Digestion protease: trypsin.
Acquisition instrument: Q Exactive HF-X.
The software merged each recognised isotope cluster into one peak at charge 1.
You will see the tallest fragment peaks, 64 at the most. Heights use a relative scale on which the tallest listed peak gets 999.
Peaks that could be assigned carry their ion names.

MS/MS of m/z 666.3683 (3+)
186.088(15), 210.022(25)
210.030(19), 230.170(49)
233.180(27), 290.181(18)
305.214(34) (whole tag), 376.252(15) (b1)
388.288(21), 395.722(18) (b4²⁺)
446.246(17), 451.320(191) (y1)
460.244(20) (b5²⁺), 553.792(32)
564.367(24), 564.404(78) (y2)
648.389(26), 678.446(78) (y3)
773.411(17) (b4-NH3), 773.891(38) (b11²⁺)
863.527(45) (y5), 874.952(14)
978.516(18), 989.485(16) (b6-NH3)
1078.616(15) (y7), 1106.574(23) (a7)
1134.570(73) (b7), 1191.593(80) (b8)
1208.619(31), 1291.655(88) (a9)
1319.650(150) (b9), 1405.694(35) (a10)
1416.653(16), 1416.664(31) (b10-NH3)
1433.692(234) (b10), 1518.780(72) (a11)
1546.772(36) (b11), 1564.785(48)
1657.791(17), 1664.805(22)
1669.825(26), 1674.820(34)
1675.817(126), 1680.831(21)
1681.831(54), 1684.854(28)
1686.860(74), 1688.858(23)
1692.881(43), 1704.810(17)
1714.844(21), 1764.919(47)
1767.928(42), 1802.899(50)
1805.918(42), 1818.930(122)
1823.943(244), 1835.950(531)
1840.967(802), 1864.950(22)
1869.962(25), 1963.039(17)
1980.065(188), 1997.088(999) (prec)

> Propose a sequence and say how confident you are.
[TMTpro]-AREEESQGQNLK[TMTpro], 0.99